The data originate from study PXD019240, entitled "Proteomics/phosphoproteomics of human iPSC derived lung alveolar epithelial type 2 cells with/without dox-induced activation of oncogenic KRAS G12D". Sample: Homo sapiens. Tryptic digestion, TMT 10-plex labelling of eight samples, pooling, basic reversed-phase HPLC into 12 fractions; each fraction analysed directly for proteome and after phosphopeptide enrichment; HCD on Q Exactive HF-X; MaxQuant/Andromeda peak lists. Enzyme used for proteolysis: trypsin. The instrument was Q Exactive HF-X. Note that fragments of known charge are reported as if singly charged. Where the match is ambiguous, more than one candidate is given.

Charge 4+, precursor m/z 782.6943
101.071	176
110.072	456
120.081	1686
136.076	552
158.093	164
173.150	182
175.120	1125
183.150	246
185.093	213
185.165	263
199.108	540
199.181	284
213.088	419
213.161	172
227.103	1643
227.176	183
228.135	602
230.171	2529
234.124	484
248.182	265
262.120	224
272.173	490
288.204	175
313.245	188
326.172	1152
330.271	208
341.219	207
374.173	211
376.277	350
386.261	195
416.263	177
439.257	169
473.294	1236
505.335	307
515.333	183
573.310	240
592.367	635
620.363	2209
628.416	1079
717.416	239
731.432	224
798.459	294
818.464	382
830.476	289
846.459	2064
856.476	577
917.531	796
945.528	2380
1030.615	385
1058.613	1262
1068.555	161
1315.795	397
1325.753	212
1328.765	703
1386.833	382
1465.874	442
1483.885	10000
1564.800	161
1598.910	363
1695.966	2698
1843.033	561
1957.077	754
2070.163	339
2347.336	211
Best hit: DK(tmt)FPEVIINFPDPAQK(tmt)SDIVQLR
Posterior probability: 0.98
Modified residues: a TMT 6/10/11-plex tag on K2 and a TMT 6/10/11-plex tag on K16
Chemical formula: C138[13C]8H233N33[15N]2O40
Precursor error: -0.1 ppm
Matched intensity: 89%
Organism: Homo sapiens
Order not shown by the fragments: D1-K2, Q15-K16, S17-D18
Assignments:
mz,ion
101.07,imm Q
120.08,imm F
158.09,y1-NH3
175.12,y1
185.09,int PD-CO
185.17,int VI-CO
199.11,int PE-CO
199.18,int II-CO
213.09,int PD
213.16,int VI
227.10,int PE
227.18,int II
228.14,int IN
230.17,tag ion
234.12,int NF-CO
262.12,int NF
288.20,y2
326.17,int PEV
341.22,int IIN
374.17,int FPE
416.26,y3
439.26,int PEVI
473.29,b2
505.34,int K(tmt)F
515.33,y4
592.37,a3
620.36,b3
628.42,y5
717.42,b4
731.43,int K(tmt)FPE
818.46,a5
830.48,y7
846.46,b5
856.48,int PAQK(tmt)SD
917.53,a6
945.53,b6
1030.62,a7
1058.61,b7
1315.80,y9
1386.83,y10
1465.87,y11-H2O
1483.89,y11
1598.91,y12
1695.97,y13
1843.03,y14
1957.08,y15
2070.16,y16